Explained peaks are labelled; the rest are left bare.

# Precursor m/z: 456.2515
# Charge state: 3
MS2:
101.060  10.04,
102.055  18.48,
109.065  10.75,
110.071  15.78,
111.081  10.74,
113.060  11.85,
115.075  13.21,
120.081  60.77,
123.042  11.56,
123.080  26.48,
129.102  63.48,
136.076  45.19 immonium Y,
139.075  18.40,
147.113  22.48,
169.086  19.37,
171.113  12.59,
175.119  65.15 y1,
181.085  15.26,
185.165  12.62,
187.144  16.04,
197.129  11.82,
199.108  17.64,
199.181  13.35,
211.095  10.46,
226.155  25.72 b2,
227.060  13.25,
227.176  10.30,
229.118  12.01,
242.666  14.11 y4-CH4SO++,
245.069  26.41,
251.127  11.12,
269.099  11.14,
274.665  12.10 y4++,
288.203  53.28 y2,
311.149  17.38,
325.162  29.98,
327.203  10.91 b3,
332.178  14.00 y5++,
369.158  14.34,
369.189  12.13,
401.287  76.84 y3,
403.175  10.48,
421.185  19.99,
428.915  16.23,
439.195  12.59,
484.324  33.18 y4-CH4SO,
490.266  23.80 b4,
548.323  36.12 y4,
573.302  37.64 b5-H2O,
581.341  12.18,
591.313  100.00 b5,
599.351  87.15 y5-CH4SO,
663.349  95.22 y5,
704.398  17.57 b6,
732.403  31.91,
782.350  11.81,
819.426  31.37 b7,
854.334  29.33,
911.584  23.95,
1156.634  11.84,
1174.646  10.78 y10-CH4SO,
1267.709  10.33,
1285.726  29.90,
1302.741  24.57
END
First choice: KPTYTLDM[Oxidation]LIR - 99%
Mods: oxidation on M8
Molecular formula: C61H103N15O18S
Calculated mass: 1365.7326 Da
Precursor error: +0.0 ppm
Share of listed intensity explained: 49%
Bond coverage: 9 of 10
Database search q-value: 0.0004
Precursor neutral mass: 1365.733 Da
Stretches of unproven order: K1-P2

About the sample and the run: Sample from Nicotiana benthamiana. Recorded for this sample: material: leaf nuclear fractions and isolated Cajal bodies; extract: fluorescence-activated sorted nuclei and particles, crosslink reversed; method: label-free, Orbitrap Exploris 480, top20 HCD; pooled peak list. Protease used: trypsin. The software merged each recognised isotope cluster into one peak at charge 1.